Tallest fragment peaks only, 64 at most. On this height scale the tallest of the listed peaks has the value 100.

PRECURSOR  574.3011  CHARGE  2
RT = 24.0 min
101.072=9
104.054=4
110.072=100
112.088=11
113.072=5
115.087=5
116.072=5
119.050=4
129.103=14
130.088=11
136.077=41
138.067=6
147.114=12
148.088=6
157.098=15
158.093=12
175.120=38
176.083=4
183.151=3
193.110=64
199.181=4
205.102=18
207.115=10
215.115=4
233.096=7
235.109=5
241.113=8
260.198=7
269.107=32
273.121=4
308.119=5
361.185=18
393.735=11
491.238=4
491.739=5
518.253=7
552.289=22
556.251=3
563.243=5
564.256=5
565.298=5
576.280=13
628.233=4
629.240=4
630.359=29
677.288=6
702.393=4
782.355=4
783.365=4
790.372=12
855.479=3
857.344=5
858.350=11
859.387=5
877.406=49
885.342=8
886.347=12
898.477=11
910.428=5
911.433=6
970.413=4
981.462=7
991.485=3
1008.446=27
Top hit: TMERPITSGR
Confidence: 90%
Other candidates: none in contention
Mods: none; Precursor error: +5.3 ppm; Explained intensity: 19%; Bonds covered: 4 of 9; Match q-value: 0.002; Protein: 4-hydroxybenzoate polyprenyltransferase, mitochondrial (COQ2, A0A1D8PU83); Observed mass: 1146.588 Da
Fragment annotation: 175.120 (y1); 630.359 (y6); 205.102 (a2); 158.093 (y1-NH3); 112.088 (imm(R-NH3)); 393.735 (y7^2+); 898.477 (y8-NH3); 233.096 (b2); 565.298 (precursor-H2O^2+); 104.054 (imm(M)); 215.115 (y2-NH3)
Probably mixed in: HMSLNSDADR, charge 2, m/z 573.26; its peaks: 269.107 (b2); 361.185 (y3); 563.243 (y5); 677.288 (y6); 790.372 (y7); 877.406 (y8); 1008.446 (y9)

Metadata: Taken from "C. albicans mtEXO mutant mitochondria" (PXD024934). This one is from Candida albicans. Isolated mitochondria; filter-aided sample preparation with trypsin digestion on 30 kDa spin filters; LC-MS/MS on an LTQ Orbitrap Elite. Conditions of this sample: material: isolated mitochondria; extract: FASP trypsin digest. Enzyme used for proteolysis: trypsin. Tandem mass spectra were obtained on LTQ Orbitrap Elite by means of HCD fragmentation.